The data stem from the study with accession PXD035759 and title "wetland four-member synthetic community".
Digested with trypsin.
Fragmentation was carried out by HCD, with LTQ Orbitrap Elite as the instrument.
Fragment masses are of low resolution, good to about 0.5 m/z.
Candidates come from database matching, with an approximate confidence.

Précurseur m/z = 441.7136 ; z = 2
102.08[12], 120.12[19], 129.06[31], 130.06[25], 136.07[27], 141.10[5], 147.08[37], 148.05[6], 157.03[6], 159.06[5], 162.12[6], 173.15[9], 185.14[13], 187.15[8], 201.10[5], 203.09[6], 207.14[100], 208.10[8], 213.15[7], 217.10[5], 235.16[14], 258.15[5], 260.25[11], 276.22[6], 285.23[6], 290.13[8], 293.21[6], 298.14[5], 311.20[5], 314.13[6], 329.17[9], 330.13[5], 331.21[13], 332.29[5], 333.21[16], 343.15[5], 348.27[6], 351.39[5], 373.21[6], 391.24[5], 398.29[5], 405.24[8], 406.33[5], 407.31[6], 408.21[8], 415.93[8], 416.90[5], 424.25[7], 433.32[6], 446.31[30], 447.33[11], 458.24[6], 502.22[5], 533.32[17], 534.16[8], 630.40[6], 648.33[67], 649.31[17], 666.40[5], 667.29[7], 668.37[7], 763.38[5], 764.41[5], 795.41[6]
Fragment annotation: y1 at 147.08, y2 at 276.22, y3 at 333.21, y4 at 446.31, y5 at 533.32, y6 at 648.33, y7 at 795.41, b2 at 235.16, y1-H2O at 129.06, y6-H2O at 630.40, b2-H2O at 217.10, a2 at 207.14, F immonium at 120.12, y4 13C at 447.33, y5 13C at 534.16, y6 13C at 649.31
Peptide: SFDSLGEK
Confidence: 0.99
Molecular formula: C38H59N9O15; Precursor error: -0.5 ppm; Intensity explained: 52%; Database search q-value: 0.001; Protein: Pyridoxal-5'-phosphate-dependent protein beta subunit (Ccel_0413, B8I5Y0); Location: 169-176; Taxon: Ruminiclostridium cellulolyticum; Order taken from the database: none